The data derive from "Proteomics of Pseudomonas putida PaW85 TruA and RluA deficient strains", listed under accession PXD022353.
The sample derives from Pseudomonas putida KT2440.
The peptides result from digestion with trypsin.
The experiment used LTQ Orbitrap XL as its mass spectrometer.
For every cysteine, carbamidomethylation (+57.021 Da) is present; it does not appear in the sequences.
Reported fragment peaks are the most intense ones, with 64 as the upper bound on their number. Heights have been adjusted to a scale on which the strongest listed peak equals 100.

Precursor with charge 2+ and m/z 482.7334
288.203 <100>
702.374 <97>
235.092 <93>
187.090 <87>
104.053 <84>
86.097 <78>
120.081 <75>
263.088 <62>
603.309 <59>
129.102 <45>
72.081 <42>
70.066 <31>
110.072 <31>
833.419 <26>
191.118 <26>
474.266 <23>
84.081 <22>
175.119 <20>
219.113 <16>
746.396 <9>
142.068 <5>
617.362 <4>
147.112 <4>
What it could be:
- MMVEADLR - 99%
Bonds covered: 6 of 7
Source protein: GDP-mannose 4,6-dehydratase (gmd, Q88LX8)
Position in protein: 340-347
Measured neutral mass: 963.452 Da
Order not shown by the fragments: A5-D6
Fragment ions: y1 = 175.119, y2 = 288.203, y4 = 474.266, y5 = 603.309, y6 = 702.374, y7 = 833.419, b2 = 263.088, a2 = 235.092, imm(V) = 72.081, imm(L/I) = 86.097, imm(M) = 104.053